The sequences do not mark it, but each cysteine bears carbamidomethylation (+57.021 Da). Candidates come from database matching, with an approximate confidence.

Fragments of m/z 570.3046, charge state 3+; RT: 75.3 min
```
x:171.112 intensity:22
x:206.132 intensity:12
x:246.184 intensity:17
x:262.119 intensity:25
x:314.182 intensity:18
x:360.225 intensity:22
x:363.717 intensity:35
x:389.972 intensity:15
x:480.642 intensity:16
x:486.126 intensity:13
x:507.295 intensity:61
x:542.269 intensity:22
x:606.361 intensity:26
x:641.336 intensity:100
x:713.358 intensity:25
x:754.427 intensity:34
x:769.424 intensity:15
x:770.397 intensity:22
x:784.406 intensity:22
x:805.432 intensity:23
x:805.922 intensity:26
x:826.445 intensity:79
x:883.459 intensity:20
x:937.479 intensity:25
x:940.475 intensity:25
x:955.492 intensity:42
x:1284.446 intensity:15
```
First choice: VAARNELEGYVFNVK - secure
Chemical formula: C77H121N21O23 | Mass error: -1.4 ppm | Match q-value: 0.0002 | Taxon: Ramazzottius varieornatus | Observed mass: 1707.892 Da
Explained peaks: 171.112 b2 | 246.184 y2 | 262.119 int(FN) | 360.225 y3 | 507.295 y4 | 606.361 y5 | 641.336 b6 | 754.427 b7 | 769.424 y6 | 805.432 y14++ | 826.445 y7 | 883.459 b8 | 937.479 y8-H2O | 940.475 b9 | 955.492 y8

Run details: Species listed for the study: Ramazzottius varieornatus and Hypsibius exemplaris. Recorded for this sample: material: storage cells; treatment: starved 48 h. Enzyme: trypsin. Acquired on Orbitrap Exploris 480 with HCD.